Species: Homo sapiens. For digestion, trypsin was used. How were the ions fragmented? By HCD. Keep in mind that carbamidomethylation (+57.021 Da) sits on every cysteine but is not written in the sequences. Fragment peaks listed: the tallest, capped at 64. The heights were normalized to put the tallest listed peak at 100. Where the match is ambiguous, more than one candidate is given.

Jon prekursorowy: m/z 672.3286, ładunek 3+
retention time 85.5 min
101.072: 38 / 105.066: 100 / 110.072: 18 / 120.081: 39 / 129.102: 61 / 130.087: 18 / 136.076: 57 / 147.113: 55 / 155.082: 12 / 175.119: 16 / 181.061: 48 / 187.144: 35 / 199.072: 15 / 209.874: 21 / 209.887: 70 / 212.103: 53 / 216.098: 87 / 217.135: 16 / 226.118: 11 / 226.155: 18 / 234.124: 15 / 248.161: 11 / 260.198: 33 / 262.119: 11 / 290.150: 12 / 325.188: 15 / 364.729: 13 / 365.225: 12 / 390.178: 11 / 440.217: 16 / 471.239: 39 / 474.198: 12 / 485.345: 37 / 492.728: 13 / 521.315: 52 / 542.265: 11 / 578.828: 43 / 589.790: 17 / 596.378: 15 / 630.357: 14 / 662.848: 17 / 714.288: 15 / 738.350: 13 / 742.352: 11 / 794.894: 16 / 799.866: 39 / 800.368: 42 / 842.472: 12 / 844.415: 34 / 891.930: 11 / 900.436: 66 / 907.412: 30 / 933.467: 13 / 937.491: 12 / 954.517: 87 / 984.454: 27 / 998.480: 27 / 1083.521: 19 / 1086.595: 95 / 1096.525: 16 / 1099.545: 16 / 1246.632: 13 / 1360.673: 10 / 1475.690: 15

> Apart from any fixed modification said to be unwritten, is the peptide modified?
No, there is none to report.

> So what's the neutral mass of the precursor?
With 1.00728 as the proton mass, (m/z − 1.00728) × 3 = 2013.964 Da.

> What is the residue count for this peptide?
Number of residues: 17.

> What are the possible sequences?
SQPNLDNCPFNDQPKLK
Conf.: firm
Lower-ranked matches: n/a

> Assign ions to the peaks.
147.11 → y(1)
260.20 → y(2)
485.35 → y(4)
842.47 → y(7)
1086.60 → y(9)
1246.63 → y(10)
1360.67 → y(11)
1475.69 → y(12)
738.35 → y(12)++
794.89 → y(13)++
900.44 → y(15)++
216.10 → b(2)
129.10 → y(1)-H2O
130.09 → y(1)-NH3
596.38 → y(5)-NH3
891.93 → y(15)-NH3++
199.07 → b(2)-NH3
325.19 → int(PNL)
440.22 → int(PNLD)
474.20 → int(PFND)
714.29 → int(PNLDNC)
101.07 → Imm-Q
120.08 → Imm-F

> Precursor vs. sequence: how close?
The mass error is +3.0 ppm, as the calculated m/z is 672.3266.

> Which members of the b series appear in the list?
b2.

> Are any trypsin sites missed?
Missed after K15; count 1.

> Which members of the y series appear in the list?
y1, y2, y4, y7, y9, y10, y11, y12, y13 and y15.